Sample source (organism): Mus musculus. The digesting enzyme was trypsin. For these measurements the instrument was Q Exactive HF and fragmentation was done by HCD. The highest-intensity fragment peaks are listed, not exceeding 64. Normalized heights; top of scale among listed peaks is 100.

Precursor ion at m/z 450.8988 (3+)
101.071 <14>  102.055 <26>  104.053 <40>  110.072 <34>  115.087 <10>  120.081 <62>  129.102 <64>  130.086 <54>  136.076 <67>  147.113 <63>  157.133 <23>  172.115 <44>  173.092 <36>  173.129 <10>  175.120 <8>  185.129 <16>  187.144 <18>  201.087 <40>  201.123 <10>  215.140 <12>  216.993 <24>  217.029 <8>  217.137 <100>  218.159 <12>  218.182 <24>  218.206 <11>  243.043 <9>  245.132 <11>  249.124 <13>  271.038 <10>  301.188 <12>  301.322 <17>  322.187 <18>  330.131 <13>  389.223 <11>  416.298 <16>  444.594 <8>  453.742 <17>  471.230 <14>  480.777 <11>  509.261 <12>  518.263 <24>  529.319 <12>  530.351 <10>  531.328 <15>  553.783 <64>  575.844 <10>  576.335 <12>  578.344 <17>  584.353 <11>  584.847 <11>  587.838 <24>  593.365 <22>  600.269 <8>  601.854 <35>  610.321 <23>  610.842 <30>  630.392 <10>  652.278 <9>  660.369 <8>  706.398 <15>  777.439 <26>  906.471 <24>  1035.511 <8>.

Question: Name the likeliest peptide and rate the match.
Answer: MIAEEAQQRFK, 99%

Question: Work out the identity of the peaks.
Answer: 101.071 -> Q immonium | 102.055 -> E immonium | 104.053 -> M immonium | 120.081 -> F immonium | 129.102 -> y1-H2O | 130.086 -> y1-NH3 | 147.113 -> y1 | 217.137 -> a2 | 245.132 -> b2 | 330.131 -> internal AEE | 389.223 -> y6++ | 453.742 -> y7++ | 509.261 -> y8-H2O++ | 518.263 -> y8++ | 553.783 -> y9++ | 578.344 -> y4 | 610.321 -> y10++ | 706.398 -> y5 | 777.439 -> y6 | 906.471 -> y7 | 1035.511 -> y8

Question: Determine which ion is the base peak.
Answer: Peak m/z 217.137 -> a2: the first 2 residues (MI), charge 1+, minus CO.

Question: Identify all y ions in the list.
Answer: y1, y4, y5, y6, y7, y8, y9 and y10.